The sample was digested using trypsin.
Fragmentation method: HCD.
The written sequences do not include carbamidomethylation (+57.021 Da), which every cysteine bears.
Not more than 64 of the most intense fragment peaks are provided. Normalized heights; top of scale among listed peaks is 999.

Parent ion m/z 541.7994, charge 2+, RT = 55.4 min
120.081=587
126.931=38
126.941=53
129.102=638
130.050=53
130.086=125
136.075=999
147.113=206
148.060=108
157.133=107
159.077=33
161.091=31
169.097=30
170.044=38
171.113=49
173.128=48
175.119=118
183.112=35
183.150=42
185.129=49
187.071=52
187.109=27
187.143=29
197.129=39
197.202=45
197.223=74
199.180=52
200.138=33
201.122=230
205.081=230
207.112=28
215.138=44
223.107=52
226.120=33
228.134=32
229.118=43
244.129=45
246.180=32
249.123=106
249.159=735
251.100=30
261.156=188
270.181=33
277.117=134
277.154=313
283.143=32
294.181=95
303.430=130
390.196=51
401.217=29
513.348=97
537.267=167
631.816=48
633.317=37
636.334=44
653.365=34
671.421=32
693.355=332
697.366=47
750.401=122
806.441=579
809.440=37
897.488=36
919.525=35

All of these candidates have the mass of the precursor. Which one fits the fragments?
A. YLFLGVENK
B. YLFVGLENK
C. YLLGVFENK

Option C. Counting the matched b and y ions gives 6 for A, 6 for B and 9 for C.

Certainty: near certain, 99%
Peak labels:
120.081: Imm-F
129.102: y1-H2O
130.086: y1-NH3
136.075: Imm-Y
147.113: y1
171.113: LG internal
244.129: y2-NH3
249.123: FE-CO internal
249.159: a2
261.156: y2
270.181: LGV internal
277.117: FE internal
277.154: b2
390.196: y3
537.267: y4
636.334: y5
693.355: y6
806.441: y7
919.525: y8